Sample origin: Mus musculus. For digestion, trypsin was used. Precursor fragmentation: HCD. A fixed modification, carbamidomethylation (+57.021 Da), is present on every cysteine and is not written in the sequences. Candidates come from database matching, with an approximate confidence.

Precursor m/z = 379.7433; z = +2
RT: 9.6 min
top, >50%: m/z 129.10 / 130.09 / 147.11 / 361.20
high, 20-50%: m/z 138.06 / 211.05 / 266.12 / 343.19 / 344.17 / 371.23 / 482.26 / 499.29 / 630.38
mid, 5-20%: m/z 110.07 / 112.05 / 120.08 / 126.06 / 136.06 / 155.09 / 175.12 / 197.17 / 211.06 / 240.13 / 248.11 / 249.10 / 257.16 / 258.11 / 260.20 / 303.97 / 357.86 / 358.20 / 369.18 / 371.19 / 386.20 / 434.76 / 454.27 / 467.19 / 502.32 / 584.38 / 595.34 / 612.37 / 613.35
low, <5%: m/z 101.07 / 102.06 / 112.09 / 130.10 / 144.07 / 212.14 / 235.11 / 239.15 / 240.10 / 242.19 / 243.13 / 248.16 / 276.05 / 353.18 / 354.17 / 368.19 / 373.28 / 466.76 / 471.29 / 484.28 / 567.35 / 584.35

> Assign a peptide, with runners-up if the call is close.
  KGAQ(deam)IIK [almost certain]

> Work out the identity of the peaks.
y1-H2O (129.10), y1 (147.11), y1-NH3 (130.09), precursor-NH3²⁺ (371.23), y6 (630.38), b5-NH3 (482.26), b5 (499.29), b6 (612.37), y6-NH3 (613.35), y2 (260.20), b4-NH3 (369.18), b3-NH3 (240.13), int GAQ(deam)I (371.19), y4 (502.32), b6-NH3 (595.34), int GAQ(deam) (258.11), b4 (386.20), a6 (584.38), b3 (257.16), int Q(deam)I (243.13), y3 (373.28), a5 (471.29), b3-H2O (239.15), b4-H2O (368.19), y2-H2O (242.19)

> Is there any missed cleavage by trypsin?
1 missed, following K1.